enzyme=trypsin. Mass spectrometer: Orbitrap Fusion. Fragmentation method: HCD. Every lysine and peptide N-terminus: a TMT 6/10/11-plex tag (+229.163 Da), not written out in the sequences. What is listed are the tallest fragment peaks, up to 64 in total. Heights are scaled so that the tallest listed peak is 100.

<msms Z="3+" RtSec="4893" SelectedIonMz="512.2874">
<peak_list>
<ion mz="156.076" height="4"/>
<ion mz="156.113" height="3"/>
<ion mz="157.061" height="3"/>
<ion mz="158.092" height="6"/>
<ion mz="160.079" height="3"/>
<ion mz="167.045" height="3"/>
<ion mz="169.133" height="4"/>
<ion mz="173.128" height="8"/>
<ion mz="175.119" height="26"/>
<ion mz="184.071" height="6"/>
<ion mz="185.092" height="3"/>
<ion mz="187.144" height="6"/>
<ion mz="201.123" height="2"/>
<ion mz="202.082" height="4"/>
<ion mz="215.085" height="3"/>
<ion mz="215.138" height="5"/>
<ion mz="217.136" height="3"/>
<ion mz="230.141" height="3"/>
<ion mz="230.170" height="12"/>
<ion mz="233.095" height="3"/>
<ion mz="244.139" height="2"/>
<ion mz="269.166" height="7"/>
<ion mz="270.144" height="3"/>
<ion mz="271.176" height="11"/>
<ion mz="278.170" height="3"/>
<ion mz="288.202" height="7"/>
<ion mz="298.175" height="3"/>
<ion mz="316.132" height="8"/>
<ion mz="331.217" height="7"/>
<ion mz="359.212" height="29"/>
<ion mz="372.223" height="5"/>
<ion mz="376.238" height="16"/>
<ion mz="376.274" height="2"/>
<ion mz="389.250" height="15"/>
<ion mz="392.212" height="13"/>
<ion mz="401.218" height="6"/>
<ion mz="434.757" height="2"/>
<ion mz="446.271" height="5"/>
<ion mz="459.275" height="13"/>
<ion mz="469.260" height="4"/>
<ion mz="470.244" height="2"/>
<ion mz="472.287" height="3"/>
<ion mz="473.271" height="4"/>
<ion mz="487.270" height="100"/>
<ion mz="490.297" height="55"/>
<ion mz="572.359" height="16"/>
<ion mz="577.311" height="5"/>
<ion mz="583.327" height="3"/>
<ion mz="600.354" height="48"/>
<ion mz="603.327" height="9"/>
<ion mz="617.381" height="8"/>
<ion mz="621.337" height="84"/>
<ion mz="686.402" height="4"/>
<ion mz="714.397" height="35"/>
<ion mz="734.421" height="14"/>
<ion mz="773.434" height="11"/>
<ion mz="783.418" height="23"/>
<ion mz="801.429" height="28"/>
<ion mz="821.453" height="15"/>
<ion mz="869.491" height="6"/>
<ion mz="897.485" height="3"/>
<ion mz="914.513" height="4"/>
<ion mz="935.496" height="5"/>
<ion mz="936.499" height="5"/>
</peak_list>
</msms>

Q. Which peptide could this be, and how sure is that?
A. EQLNSLMTTLR [firm]

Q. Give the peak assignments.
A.
ion	m/z
b2	487.270
y5	621.337
y4	490.297
b3	600.354
b4	714.397
b1	359.212
b5	801.429
y1	175.119
b5-H2O	783.418
a3	572.359
y3	389.250
y7	821.453
y6	734.421
a2	459.275
whole tag	230.170
a5	773.434
y2-NH3	271.176
y5-H2O	603.327
internal SL-CO	173.128
y2	288.202
a1	331.217
y1-NH3	158.092
internal TL-CO	187.144
internal NS-H2O	184.071
y8 isotope	936.499
y8	935.496
y3-NH3	372.223
internal TL	215.138
a4	686.402
internal NS	202.082
b2-H2O	469.260
y4-NH3	473.271
b6	914.513
internal MT	233.095
b6-NH3	897.485
internal MT-H2O	215.085
y4-H2O	472.287
b3-NH3	583.327
internal SL	201.123
b2-NH3	470.244

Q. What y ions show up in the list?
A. y1, y2, y3, y4, y5, y6, y7 and y8.

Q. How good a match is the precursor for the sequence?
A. Calculation gives m/z 512.2869, hence an error of +1.0 ppm.

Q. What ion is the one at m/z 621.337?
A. m/z 621.337 = y5; the last 5 residues (MTTLR), charge 1+.

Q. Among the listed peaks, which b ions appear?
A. b1, b2, b3, b4, b5 and b6.